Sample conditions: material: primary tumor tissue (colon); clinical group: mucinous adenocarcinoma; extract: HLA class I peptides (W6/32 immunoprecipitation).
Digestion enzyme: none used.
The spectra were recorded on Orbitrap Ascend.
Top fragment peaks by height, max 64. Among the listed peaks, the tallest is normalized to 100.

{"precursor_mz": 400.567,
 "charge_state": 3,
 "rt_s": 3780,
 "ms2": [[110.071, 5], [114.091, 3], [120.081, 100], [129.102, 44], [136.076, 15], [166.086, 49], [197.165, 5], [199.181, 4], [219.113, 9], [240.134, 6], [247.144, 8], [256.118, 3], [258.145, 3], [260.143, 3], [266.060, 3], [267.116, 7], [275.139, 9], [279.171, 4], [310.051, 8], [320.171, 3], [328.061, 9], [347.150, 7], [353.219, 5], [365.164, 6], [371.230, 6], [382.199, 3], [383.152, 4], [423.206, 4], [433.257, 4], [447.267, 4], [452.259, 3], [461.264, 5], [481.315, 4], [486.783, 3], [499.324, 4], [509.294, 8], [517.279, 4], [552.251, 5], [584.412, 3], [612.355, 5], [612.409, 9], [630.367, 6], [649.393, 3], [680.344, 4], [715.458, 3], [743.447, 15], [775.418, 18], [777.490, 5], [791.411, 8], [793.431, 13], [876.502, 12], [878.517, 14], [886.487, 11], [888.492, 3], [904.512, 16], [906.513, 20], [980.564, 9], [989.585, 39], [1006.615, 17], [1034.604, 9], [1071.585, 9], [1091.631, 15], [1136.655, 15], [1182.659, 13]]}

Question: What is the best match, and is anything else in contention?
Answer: KYMTAVVKLF
Posterior probability: 99%

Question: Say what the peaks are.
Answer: 166.086: y1, 279.171: y2, 777.490: y7, 1071.585: y9, 423.206: b3, 793.431: b7, 461.264: b8^2+, 1034.604: b9, 275.139: b2-17, 775.418: b7-18, 904.512: b8-17, 452.259: b8-18^2+, 509.294: b9-17^2+, 1006.615: a9, 371.230: internal TAVV, 120.081: imm. F, 136.076: imm. Y

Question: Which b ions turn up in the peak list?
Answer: b3, b7, b8 and b9.